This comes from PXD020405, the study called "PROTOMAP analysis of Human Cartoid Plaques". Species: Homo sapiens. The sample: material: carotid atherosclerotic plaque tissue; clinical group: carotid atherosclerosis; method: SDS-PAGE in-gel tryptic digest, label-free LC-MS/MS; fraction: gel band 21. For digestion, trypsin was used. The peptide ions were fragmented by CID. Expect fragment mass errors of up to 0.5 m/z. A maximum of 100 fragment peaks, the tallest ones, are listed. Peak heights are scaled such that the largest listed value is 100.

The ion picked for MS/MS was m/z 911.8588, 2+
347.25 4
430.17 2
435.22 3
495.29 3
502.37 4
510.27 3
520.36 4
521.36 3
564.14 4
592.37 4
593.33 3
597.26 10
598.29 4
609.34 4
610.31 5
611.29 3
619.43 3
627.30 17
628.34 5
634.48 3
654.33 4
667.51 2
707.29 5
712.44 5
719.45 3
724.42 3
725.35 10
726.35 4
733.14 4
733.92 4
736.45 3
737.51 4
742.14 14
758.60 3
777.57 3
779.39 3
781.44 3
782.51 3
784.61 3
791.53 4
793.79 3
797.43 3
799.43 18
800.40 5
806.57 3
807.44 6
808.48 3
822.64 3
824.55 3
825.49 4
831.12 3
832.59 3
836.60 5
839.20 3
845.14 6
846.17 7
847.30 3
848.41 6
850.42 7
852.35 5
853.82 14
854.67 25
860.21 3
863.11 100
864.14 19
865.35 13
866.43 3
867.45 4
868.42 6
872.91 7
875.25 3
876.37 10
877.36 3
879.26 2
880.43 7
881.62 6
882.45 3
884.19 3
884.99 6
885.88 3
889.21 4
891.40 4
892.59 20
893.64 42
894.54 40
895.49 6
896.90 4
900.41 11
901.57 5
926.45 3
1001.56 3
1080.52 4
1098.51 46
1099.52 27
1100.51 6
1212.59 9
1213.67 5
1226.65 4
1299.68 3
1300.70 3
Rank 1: LES[+79.9663]GGSNPTTSDSYGDR (moderate) or LESGGS[+79.9663]NPTTSDSYGDR (very weak)
Protein: Protein phosphatase 1 regulatory subunit 12B (PPP1R12B, O60237)
Position in protein: 837-853
Species: Homo sapiens
Annotated peaks for the first candidate: 347.25 = y3; 510.27 = y4; 597.26 = y5; 598.29 = y5 iso1; 611.29 = b6; 627.30 = b7-H3PO4; 628.34 = b7-H3PO4 iso1; 707.29 = b7-H2O; 712.44 = y6; 724.42 = b8-H3PO4; 725.35 = b7; 726.35 = b7 iso1; 742.14 = y15-H3PO4++; 799.43 = y7; 800.40 = y7 iso1; 825.49 = b9-H3PO4; 863.11 = prec-H3PO4++; 900.41 = y8; 901.57 = y8 iso1; 926.45 = b10-H3PO4; 1001.56 = y9; 1080.52 = y10-H2O; 1098.51 = y10; 1099.52 = y10 iso1; 1212.59 = y11; 1213.67 = y11 iso1; 1299.68 = y12; 1300.70 = y12 iso1